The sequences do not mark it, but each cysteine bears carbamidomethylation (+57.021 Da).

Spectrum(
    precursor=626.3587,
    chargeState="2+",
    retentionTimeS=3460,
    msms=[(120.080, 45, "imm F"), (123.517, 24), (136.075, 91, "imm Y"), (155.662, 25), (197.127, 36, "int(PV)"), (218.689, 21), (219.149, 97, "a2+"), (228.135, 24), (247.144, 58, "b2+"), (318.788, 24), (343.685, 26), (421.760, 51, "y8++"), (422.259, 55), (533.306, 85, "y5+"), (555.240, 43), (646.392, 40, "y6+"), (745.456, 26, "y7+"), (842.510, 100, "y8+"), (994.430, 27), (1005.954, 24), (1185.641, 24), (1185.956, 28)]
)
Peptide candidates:
1) FVYPVLPAFAK: fairly high, 90%
Modifications: none
Theoretical neutral mass: 1250.7063 Da
Mass error: -2.8 ppm
Intensity explained: 65%
Bond coverage: 5 of 10

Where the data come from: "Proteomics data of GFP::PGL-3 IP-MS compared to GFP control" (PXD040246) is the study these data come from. This one is from Caenorhabditis elegans. Experimental condition: material: embryos; treatment: heat stress (26 °C); extract: GFP-Trap immunoprecipitation. Enzymatic digestion was performed using trypsin. The fragmentation method was HCD, and the measurements were made on Orbitrap Exploris 480.